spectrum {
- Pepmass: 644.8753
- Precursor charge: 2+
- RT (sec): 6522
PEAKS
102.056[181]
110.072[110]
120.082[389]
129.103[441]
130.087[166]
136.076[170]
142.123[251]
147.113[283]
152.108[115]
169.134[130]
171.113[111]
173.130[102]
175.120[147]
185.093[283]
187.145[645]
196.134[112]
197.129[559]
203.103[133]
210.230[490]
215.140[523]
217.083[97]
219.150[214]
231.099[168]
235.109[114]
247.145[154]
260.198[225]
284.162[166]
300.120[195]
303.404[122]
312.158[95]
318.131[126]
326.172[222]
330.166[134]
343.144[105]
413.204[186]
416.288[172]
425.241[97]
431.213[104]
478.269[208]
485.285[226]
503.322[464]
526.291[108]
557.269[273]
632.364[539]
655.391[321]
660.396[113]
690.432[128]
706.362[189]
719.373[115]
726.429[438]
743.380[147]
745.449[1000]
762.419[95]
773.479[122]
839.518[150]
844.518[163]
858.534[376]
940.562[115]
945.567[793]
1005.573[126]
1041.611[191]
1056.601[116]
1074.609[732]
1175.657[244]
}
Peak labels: 147.113 y1 +K, 260.198 y2 +L, 416.288 y4 +GV, 503.322 y5 +S, 632.364 y6 +E, 745.449 y7 +L, 858.534 y8 +L, 945.567 y9 +S, 1074.609 y10 +E, 1175.657 y11 +T, 215.140 b2 +LT, 431.213 b4 +ES, 129.103 y1-18, 130.087 y1-17, 1056.601 y10-18, 197.129 b2-18, 326.172 b3-18, 413.204 b4-18, 526.291 b5-18, 187.145 a2, 203.103 internal-TE-28, 217.083 internal-ES, 231.099 internal-TE, 300.120 internal-TES-18, 312.158 internal-ESL-18, 318.131 internal-TES, 330.166 internal-ESL, 102.056 immonium E
Match: LTESLLESGVLK (99%)
Precursor error: +5.8 ppm
Explained intensity: 58%
Backbone bonds with an ion: 10 of 11
Protein: Aminomethyltransferase (Gcst, Q5BII9)
Location: 245-256
Protein's organism: Drosophila melanogaster
Neutral mass: 1287.736 Da

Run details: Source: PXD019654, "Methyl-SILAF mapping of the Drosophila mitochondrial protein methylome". Taxonomy: Drosophila melanogaster. Proteolytic enzyme: trypsin. These are HCD spectra.